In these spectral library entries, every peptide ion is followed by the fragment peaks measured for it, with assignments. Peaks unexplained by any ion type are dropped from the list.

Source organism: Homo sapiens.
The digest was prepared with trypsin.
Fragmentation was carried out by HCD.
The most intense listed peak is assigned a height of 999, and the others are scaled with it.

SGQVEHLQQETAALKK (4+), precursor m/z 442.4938
101.072 / 381 "imm. Q",
102.056 / 245 "imm. E",
110.072 / 258 "imm. H",
117.067 / 259 "a2",
129.103 / 999 "y1-H2O",
130.087 / 93 "y1-NH3",
145.062 / 314 "b2",
147.114 / 172 "y1",
244.131 / 89 "int. TAA",
273.120 / 132 "b3",
275.209 / 175 "y2",
366.179 / 72 "int. VEH",
388.296 / 147 "y3",
459.333 / 242 "y4",
530.370 / 266 "y5",
619.291 / 136 "b11++",
631.416 / 199 "y6",
633.862 / 92 "y11++",
747.922 / 68 "y13++",
748.426 / 73 "y13++ isotope",
879.443 / 86 "b8"
Est. probability: 99%

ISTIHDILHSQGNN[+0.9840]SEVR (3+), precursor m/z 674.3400
110.072 / 343 "imm. H",
158.093 / 51 "y1-NH3",
175.119 / 390 "y1",
201.124 / 142 "b2",
251.149 / 88 "int. IH",
274.188 / 999 "y2",
284.162 / 676 "b3-H2O",
302.172 / 92 "b3",
490.264 / 603 "y4",
552.308 / 84 "b5",
605.295 / 115 "y5",
668.666 / 160 "p-NH3+++",
776.350 / 598 "y7",
780.422 / 163 "b7",
803.887 / 449 "y14++",
804.387 / 534 "y14++ isotope",
865.917 / 98 "b16-NH3++",
904.402 / 103 "y8",
991.440 / 460 "y9"
Est. probability: 95%

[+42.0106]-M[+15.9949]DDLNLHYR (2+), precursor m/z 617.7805
110.072 / 38 "imm. H",
162.058 / 54 "a1",
175.119 / 251 "y1",
190.053 / 999 "b1",
338.183 / 551 "y2",
356.109 / 66 "b3-CH4SO",
420.109 / 254 "b3",
475.243 / 542 "y3",
585.783 / 114 "p-CH4SO++",
588.330 / 115 "y4",
702.365 / 375 "y5",
760.317 / 73 "b6",
815.453 / 255 "y6",
1045.510 / 644 "y8"
Est. probability: 99%